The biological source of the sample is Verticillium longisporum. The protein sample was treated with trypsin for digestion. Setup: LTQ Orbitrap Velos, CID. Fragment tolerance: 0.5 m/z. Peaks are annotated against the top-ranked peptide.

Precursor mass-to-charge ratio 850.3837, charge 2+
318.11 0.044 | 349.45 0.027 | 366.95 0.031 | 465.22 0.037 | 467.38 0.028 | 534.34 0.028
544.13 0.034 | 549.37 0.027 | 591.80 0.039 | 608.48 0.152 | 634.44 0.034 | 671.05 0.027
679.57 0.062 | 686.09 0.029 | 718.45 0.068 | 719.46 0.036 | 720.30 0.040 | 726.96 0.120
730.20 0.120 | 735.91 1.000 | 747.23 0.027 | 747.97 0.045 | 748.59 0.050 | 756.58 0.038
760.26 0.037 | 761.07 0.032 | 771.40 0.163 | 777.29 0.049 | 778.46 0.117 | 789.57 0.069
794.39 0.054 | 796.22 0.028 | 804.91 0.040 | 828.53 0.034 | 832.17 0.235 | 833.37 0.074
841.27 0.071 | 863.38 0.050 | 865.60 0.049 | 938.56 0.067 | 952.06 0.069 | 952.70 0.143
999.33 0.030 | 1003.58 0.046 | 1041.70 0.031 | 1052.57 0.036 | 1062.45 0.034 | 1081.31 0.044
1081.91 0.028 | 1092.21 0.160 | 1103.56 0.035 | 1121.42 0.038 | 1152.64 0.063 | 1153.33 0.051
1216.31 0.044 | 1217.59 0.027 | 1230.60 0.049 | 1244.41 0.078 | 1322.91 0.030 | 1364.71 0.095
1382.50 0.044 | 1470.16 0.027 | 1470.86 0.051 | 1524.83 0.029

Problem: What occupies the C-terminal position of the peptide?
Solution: K, that is, lysine.

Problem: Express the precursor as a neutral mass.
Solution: 1698.753 Da, the result of (m/z minus 1.00728) times 2.

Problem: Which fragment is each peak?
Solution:
y4: 465.22
y5: 608.48
y6: 679.57
y7: 865.60
y8: 952.70
y12: 1470.86
y12++: 735.91
y13++: 771.40
b7: 748.59
y12-H2O++: 726.96
y13-NH3: 1524.83
b9-H2O: 1003.58
b11-H2O: 1217.59
b12-H2O: 1364.71

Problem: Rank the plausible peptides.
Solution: ASAPEYESWAE[Methyl]FGNK
Match confidence: 0.90

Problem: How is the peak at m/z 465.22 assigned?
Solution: The ion y4 gives the peak at m/z 465.22; it corresponds to the last 4 residues (FGNK), charge 1+.